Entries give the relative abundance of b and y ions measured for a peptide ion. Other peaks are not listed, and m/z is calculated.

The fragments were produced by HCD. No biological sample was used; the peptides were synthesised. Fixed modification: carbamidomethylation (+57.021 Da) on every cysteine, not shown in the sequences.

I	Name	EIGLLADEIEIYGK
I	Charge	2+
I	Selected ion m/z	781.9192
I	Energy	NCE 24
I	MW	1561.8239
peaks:
1037.515 [999] "y_9"; 1150.599 [687] "y_10"; 413.239 [481] "b_4"; 966.478 [458] "y_8"; 367.198 [427] "y_3"
300.155 [418] "b_3"; 1320.705 [331] "y_12"; 243.134 [271] "b_2"; 204.134 [260] "y_2"; 526.324 [193] "b_5"
480.282 [153] "y_4"; 609.324 [147] "y_5"; 722.408 [104] "y_6"; 851.451 [104] "y_7"; 575.803 [85] "y_10++"
597.361 [70] "b_6"; 660.856 [46] "y_12++"; 1263.683 [44] "y_11"; 841.430 [43] "b_8"; 954.514 [43] "b_9"
1083.557 [37] "b_10"; 712.388 [35] "b_7"; 147.113 [25] "y_1"; 1196.641 [24] "b_11"; 717.398 [22] "y_13++"
632.345 [20] "y_11++"; 1359.704 [9] "b_12"; 1433.789 [2] "y_13"

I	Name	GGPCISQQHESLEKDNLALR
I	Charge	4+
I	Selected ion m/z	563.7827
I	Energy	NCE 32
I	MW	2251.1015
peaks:
589.971 [999] "y_15+++"; 627.666 [584] "y_16+++"; 681.009 [539] "y_17+++"; 713.360 [411] "y_18+++"; 884.453 [332] "y_15++"
359.240 [324] "y_3"; 579.828 [255] "y_10++"; 701.394 [255] "y_6"; 644.349 [238] "y_11++"; 712.878 [234] "y_12++"
586.367 [205] "y_5"; 472.324 [164] "y_4"; 175.119 [125] "y_1"; 475.588 [121] "y_12+++"; 372.134 [113] "b_4"
415.248 [112] "y_7++"; 115.050 [96] "b_2"; 776.908 [84] "y_13++"; 288.203 [83] "y_2"; 212.103 [75] "b_3"
829.489 [60] "y_7"; 485.218 [58] "b_5"; 840.937 [47] "y_14++"; 940.995 [45] "y_16++"; 479.769 [45] "y_8++"
560.960 [43] "y_14+++"; 958.532 [37] "y_8"; 1158.648 [28] "y_10"; 556.255 [25] "b_15+++"; 1021.010 [21] "y_17++"
1287.690 [13] "y_11"; 833.878 [12] "b_15++"; 236.666 [10] "y_4++"; 351.201 [8] "y_6++"

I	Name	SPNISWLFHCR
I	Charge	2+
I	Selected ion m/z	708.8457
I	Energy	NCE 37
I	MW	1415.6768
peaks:
1005.472 [999] "y_7"; 175.119 [800] "y_1"; 918.440 [427] "y_6"; 732.361 [391] "y_5"; 619.277 [364] "y_4"
299.135 [339] "b_3"; 185.092 [311] "b_2"; 1118.556 [241] "y_8"; 472.209 [221] "y_3"; 1232.599 [211] "y_9"
335.150 [203] "y_2"; 412.219 [100] "b_4"; 499.251 [44] "b_5"; 459.724 [21] "y_6++"; 665.330 [20] "y_10++"

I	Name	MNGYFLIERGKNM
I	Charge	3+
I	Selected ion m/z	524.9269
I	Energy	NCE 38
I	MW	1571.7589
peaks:
847.445 [999] "y_7"; 960.530 [940] "y_8"; 734.361 [518] "y_6"; 1107.598 [504] "y_9"; 150.058 [421] "y_1"
605.319 [183] "y_5"; 554.303 [169] "y_9++"; 424.226 [146] "y_7++"; 264.101 [129] "y_2"; 480.768 [119] "y_8++"
664.345 [51] "y_11++"; 449.218 [35] "y_4"

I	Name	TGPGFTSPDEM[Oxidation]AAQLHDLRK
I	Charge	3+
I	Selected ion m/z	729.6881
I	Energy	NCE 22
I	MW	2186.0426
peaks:
864.423 [999] "y_15++"; 813.899 [390] "y_14++"; 770.383 [356] "y_13++"; 460.219 [300] "b_5"; 937.957 [225] "y_16++"
966.468 [192] "y_17++"; 313.151 [105] "b_4"; 561.267 [105] "b_6"; 1014.994 [87] "y_18++"; 886.383 [59] "b_17++"
416.298 [54] "y_3"; 648.299 [48] "b_7"; 664.343 [47] "y_11++"; 159.076 [38] "b_2"; 256.129 [29] "b_3"
147.113 [17] "y_1"

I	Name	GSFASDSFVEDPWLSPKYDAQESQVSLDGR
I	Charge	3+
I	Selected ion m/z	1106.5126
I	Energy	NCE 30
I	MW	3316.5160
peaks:
1088.537 [999] "y_19++"; 232.140 [372] "y_2"; 890.429 [256] "y_16++"; 846.913 [228] "y_15++"; 292.129 [168] "b_3"
1210.572 [165] "y_21++"; 1260.106 [154] "y_22++"; 1189.581 [152] "y_11"; 861.442 [140] "y_8"; 547.283 [137] "y_5"
1146.051 [118] "y_20++"; 1478.186 [116] "y_26++"; 1692.819 [113] "y_15"; 363.166 [111] "b_4"; 1304.608 [101] "y_12"
990.485 [97] "y_9"; 1333.640 [80] "y_23++"; 1467.671 [74] "y_13"; 1377.156 [72] "y_24++"; 347.167 [69] "y_3"
946.971 [59] "y_17++"; 1118.544 [53] "y_10"; 1779.851 [51] "y_16"; 798.387 [50] "y_14++"; 646.352 [49] "y_6"
450.198 [40] "b_5"; 774.410 [37] "y_7"; 460.251 [32] "y_4"; 1040.011 [28] "y_18++"; 799.326 [18] "b_8"
652.257 [16] "b_7"; 565.225 [16] "b_6"; 898.394 [12] "b_9"; 175.119 [12] "y_1"; 1595.766 [10] "y_14"

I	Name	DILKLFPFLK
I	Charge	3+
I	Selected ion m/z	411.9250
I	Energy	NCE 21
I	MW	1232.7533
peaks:
503.328 [999] "y_8++"; 504.318 [573] "y_4"; 764.471 [235] "y_6"; 252.663 [216] "y_4++"; 229.118 [157] "b_2"
583.381 [130] "b_5"; 446.786 [121] "y_7++"; 651.386 [74] "y_5"; 730.450 [67] "b_6"; 407.265 [65] "y_3"
260.197 [44] "y_2"; 470.297 [36] "b_4"; 147.113 [29] "y_1"; 559.870 [24] "y_9++"; 342.202 [20] "b_3"
326.197 [14] "y_5++"; 892.565 [11] "y_7"; 365.729 [6] "b_6++"; 414.255 [6] "b_7++"; 974.571 [3] "b_8"
292.194 [1] "b_5++"

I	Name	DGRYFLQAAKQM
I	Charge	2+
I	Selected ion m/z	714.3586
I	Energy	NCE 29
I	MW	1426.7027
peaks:
639.833 [999] "b_11++"; 1022.505 [806] "b_9"; 1150.600 [566] "b_10"; 278.117 [349] "y_2"; 951.468 [306] "b_8"
406.212 [298] "y_3"; 880.431 [277] "b_7"; 656.845 [232] "y_11++"; 752.373 [164] "b_6"; 476.238 [137] "b_8++"
477.249 [100] "y_4"; 440.719 [95] "b_7++"; 639.289 [85] "b_5"; 548.286 [83] "y_5"; 329.157 [49] "b_3"
575.804 [41] "b_10++"; 676.345 [36] "y_6"; 511.756 [33] "b_9++"; 492.220 [26] "b_4"; 150.058 [25] "y_1"
789.429 [25] "y_7"; 376.690 [23] "b_6++"

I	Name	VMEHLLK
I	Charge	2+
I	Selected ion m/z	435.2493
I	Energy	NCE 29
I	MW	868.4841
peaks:
770.423 [999] "y_6"; 639.382 [787] "y_5"; 147.113 [589] "y_1"; 385.715 [390] "y_6++"; 510.340 [358] "y_4"
231.116 [282] "b_2"; 373.281 [255] "y_3"; 610.302 [244] "b_5"; 260.197 [185] "y_2"; 497.218 [167] "b_4"
723.386 [62] "b_6"

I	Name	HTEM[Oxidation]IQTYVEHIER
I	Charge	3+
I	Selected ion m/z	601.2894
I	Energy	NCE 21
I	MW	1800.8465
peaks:
683.347 [999] "y_5"; 782.416 [997] "y_6"; 832.901 [675] "y_13++"; 554.305 [597] "y_4"; 429.195 [427] "b_7++"
239.114 [421] "b_2"; 945.479 [370] "y_7"; 1046.526 [370] "y_8"; 628.276 [337] "b_5"; 857.382 [334] "b_7"
277.656 [295] "y_4++"; 523.767 [291] "y_8++"; 473.243 [286] "y_7++"; 693.311 [280] "b_11++"; 391.711 [276] "y_6++"
756.334 [269] "b_6"; 175.119 [265] "y_1"; 378.671 [261] "b_6++"; 1020.445 [260] "b_8"; 515.192 [237] "b_4"
417.246 [229] "y_3"; 560.261 [219] "b_9++"; 814.375 [214] "b_13++"; 342.177 [182] "y_5++"; 510.726 [166] "b_8++"
304.162 [154] "y_2"; 749.853 [139] "b_12++"; 587.796 [127] "y_9++"; 314.642 [115] "b_5++"; 717.856 [109] "y_11++"
1248.557 [87] "b_10"; 644.338 [67] "y_10++"; 368.156 [53] "b_3"; 1174.585 [45] "y_9"